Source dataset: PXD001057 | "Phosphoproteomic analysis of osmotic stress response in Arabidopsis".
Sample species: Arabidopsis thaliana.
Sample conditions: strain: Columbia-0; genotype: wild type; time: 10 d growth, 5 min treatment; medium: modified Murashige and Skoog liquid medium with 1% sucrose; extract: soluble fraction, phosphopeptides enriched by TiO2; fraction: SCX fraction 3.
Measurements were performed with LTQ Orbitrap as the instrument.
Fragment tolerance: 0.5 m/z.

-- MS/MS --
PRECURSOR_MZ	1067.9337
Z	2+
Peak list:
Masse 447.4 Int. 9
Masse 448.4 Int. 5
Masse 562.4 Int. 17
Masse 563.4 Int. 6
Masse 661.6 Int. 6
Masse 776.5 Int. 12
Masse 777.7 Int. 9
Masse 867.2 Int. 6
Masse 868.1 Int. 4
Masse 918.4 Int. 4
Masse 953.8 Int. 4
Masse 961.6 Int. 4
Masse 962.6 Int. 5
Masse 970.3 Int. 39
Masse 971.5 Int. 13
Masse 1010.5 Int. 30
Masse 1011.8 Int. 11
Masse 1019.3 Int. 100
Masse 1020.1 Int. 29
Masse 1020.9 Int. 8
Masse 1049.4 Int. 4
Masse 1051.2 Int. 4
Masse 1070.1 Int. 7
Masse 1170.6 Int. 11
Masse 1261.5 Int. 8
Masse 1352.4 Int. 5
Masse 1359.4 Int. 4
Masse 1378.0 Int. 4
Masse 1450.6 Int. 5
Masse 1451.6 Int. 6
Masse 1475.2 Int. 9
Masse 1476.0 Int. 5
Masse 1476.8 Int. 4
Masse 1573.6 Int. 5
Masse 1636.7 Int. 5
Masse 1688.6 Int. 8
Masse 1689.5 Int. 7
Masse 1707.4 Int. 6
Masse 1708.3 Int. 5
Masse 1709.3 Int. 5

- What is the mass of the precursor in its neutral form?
  It comes to 2133.853 Da, via (m/z − 1.00728) × 2.

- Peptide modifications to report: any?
  Yes, the peptide is modified: phosphorylation on S8 and phosphorylation on S10.

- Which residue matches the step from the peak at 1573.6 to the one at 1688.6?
  Measured gap 115.0 versus residue mass 115.0: a match to aspartate (D).

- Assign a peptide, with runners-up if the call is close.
  - AQEVAADS[Phospho]LS[Phospho]NLDVDGQSR, confident

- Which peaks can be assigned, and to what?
  y4 447.4 | y5 562.4 | y5 iso1 563.4 | y6 661.6 | y7 776.5 | prec-H3PO4++ 1019.3 | y10 1170.6 | b12-H3PO4 1261.5 | y12 1450.6 | b14 1573.6 | y14 1636.7 | b15 1688.6 | b15 iso1 1689.5

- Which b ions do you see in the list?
  b14 and b15.

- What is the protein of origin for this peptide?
  Protein CROWDED NUCLEI 1 (CRWN1, F4HRT5), residues 876 to 894.